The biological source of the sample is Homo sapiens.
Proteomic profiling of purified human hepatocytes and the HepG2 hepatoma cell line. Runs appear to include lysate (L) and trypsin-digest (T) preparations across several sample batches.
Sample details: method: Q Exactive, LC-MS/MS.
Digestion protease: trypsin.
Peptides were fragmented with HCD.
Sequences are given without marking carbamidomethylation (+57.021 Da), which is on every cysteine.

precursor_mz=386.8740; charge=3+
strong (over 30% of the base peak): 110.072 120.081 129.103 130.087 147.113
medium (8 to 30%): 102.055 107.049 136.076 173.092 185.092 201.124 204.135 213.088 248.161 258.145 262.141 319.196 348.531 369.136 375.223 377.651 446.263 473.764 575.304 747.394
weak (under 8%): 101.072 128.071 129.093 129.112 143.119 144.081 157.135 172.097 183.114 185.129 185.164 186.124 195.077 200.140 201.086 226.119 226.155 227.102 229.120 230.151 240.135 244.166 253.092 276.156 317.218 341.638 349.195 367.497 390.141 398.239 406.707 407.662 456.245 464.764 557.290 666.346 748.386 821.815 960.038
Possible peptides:
* DPAKTAEALDK (prob. 0.99)
PTMs: none; Elemental formula: C49H83N13O19; Monoisotopic mass: 1157.5928 Da; Precursor mass error: +6.3 ppm; Share of listed intensity explained: 53%; Bonds covered: 8 of 10; Source protein: Long-chain-fatty-acid--CoA ligase 1 (ACSL1, P33121); Location: 522-532; Organism: Homo sapiens; Stretches of unproven order: A3-K4, T5-A6
Assignments:
102.055  immonium E
129.103  y1-H2O
130.087  y1-NH3
147.113  y1
185.092  a2
195.077  b2-H2O
213.088  b2
262.141  y2
348.531  y10+++
375.223  y3
398.239  internal PAKT
446.263  y4
464.764  y9-H2O++
473.764  y9++
557.290  y5-H2O
575.304  y5
747.394  y7